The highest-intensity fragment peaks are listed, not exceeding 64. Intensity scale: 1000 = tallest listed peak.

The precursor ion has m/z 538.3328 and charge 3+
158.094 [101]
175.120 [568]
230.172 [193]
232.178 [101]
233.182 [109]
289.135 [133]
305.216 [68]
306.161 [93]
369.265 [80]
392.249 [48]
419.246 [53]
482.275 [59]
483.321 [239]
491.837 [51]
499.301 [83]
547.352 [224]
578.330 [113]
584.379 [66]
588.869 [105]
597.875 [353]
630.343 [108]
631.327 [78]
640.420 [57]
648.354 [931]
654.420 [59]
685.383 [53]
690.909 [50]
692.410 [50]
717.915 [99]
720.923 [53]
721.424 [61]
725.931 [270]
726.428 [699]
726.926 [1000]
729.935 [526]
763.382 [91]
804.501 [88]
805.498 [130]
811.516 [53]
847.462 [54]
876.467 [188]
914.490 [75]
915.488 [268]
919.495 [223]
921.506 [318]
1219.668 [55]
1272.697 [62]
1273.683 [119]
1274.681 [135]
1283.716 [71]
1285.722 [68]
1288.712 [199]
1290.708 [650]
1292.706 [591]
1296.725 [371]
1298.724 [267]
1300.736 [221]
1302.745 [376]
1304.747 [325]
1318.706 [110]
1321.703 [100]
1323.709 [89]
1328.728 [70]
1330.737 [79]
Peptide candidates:
1. (tmtpro)-K(tmtpro)LDQTIMR, confident, 99%
Chemical formula: C58[13C]14H127N15[15N]4O19S
Calculated mass: 1611.9627 Da
Error: +8.6 ppm
Neutral mass: 1611.977 Da
Fragment matches:
175.120 y(1)+
306.161 y(2)+
419.246 y(3)+
648.354 y(5)+
763.382 y(6)+
876.467 y(7)+
369.265 b(1)++
483.321 b(3)++
547.352 b(4)++
597.875 b(5)++
654.420 b(6)++
158.094 y(1)-NH3+
289.135 y(2)-NH3+
630.343 y(5)-H2O+
631.327 y(5)-NH3+
588.869 b(5)-H2O++
305.216 tag ion

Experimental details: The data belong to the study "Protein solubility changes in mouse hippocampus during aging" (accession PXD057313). The sample originates from Mus musculus. Experimental condition: run type: fraction series; material: hippocampus; fraction: 7. Protease: trypsin. Spectra from Orbitrap Exploris 480, fragmentation method HCD.